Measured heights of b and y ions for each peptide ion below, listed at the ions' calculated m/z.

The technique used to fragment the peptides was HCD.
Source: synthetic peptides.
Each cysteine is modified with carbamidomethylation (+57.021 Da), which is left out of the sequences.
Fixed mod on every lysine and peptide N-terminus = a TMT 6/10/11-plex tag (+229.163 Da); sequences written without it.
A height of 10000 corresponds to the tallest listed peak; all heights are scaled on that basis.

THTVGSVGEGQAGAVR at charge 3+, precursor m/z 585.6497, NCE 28
• 175.119	2200 "y1"
• 234.642	1100 "b2++"
• 274.187	400 "y2"
• 285.166	3799 "b3++"
• 331.218	600 "b1"
• 334.700	1000 "b4++"
• 345.224	300 "y3"
• 363.211	2800 "b5++"
• 402.246	2400 "y4"
• 406.727	3201 "b6++"
• 456.261	600 "b7++"
• 468.277	2400 "b2"
• 472.251	100 "y10++"
• 473.283	3000 "y5"
• 484.772	1300 "b8++"
• 544.278	100 "y12++"
• 549.293	600 "b9++"
• 569.324	2300 "b3"
• 577.804	300 "b10++"
• 601.342	900 "y6"
• 641.833	300 "b11++"
• 658.363	5498 "y7"
• 668.393	1000 "b4"
• 677.352	200 "b12++"
• 712.866	400 "y15++"
• 725.414	1100 "b5"
• 787.406	1899 "y8"
• 790.915	100 "b15++"
• 812.446	1500 "b6"
• 844.427	10000 "y9"
• 911.515	400 "b7"
• 943.496	1100 "y10"
• 968.536	400 "b8"
• 1030.528	700 "y11"
• 1087.549	3201 "y12"
• 1097.579	200 "b9"
• 1154.600	200 "b10"
• 1186.617	300 "y13"

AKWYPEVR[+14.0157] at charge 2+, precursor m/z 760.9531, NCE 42
• 189.135	9102 "y1"
• 288.203	10000 "y2"
• 301.207	1801 "b1"
• 417.246	100 "y3"
• 504.308	2500 "b4++"
• 514.298	1500 "y4"
• 552.834	300 "b5++"
• 617.355	1700 "b6++"
• 658.465	3000 "b2"
• 666.889	300 "b7++"
• 677.362	600 "y5"
• 844.545	1700 "b3"
• 863.441	500 "y6"
• 1007.608	1200 "b4"
• 1104.661	200 "b5"
• 1220.699	200 "y7"
• 1233.703	700 "b6"

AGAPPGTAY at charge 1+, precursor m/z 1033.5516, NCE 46
• 182.081	700 "y1"
• 253.118	700 "y2"
• 301.207	4399 "b1"
• 358.229	10000 "b2"
• 429.266	2300 "b3"
• 508.240	500 "y5"
• 526.319	200 "b4"
• 605.293	300 "y6"

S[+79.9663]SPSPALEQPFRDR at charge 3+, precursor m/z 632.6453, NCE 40
• 175.119	10000 "y1"
• 223.627	200 "y3++"
• 290.146	1100 "y2"
• 297.161	200 "y4++"
• 345.688	1801 "y5++"
• 397.169	1400 "b1"
• 409.717	2300 "y6++"
• 446.247	200 "y3"
• 474.238	600 "y7++"
• 484.201	700 "b2"
• 530.780	400 "y8++"
• 614.825	2100 "y10++"
• 658.341	500 "y11++"
• 668.285	1500 "b4"
• 690.368	1000 "y5"
• 706.868	1700 "y12++"
• 750.384	700 "y13++"
• 803.895	600 "b12++"
• 818.427	500 "y6"
• 836.375	1400 "b6"
• 949.459	300 "b7"
• 1060.553	200 "y8"

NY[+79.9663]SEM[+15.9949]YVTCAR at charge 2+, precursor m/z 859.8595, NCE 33
• 175.119	10000 "y1"
• 246.156	3101 "y2"
• 344.213	5898 "b1"
• 406.187	4500 "y3"
• 507.234	6401 "y4"
• 587.243	3101 "b2"
• 606.303	3301 "y5"
• 674.275	1700 "b3"
• 769.366	4800 "y6"
• 803.317	6602 "b4"
• 916.402	900 "y7"
• 950.353	2200 "b5"
• 1113.416	2200 "b6"
• 1212.485	1300 "b7"

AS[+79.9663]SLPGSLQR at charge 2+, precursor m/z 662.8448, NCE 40
• 175.119	10000 "y1"
• 301.207	5200 "b1"
• 303.178	1000 "y2"
• 329.188	300 "y6++"
• 416.262	600 "y3"
• 468.206	400 "b2"
• 503.294	400 "y4"
• 555.238	400 "b3"
• 657.368	5498 "y6"
• 668.322	1400 "b4"
• 770.452	900 "y7"
• 857.484	1801 "y8"

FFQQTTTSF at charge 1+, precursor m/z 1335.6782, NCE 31
• 377.239	5801 "b1"
• 524.307	6401 "b2"
• 652.366	9399 "b3"
• 780.424	10000 "b4"
• 881.472	6802 "b5"
• 982.520	5098 "b6"
• 1083.567	3799 "b7"
• 1170.599	2100 "b8"

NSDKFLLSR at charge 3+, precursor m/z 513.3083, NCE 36
• 175.119	7598 "y1"
• 262.151	900 "y2"
• 344.213	1200 "b1"
• 375.235	800 "y3"
• 431.245	600 "b2"
• 452.269	4900 "b4++"
• 488.319	900 "y4"
• 496.826	7798 "y6++"
• 525.803	8301 "b5++"
• 546.272	5400 "b3"
• 554.340	600 "y7++"
• 582.345	10000 "b6++"
• 597.856	1899 "y8++"
• 635.388	900 "y5"
• 638.887	5200 "b7++"
• 682.403	5601 "b8++"
• 1050.598	100 "b5"
• 1163.682	100 "b6"
• 1194.704	100 "y8"

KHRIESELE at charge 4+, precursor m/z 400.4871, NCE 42
• 148.060	10000 "y1"
• 261.145	375 "y2"
• 294.201	1875 "b3+++"
• 331.896	625 "b4+++"
• 362.747	2125 "b2++"
• 374.910	5625 "b5+++"
• 403.920	1875 "b6+++"
• 440.798	1750 "b3++"
• 446.935	1625 "b7+++"
• 497.340	375 "b4++"
• 561.861	2500 "b5++"
• 587.428	625 "b1"
• 605.377	1625 "b6++"
• 669.898	875 "b7++"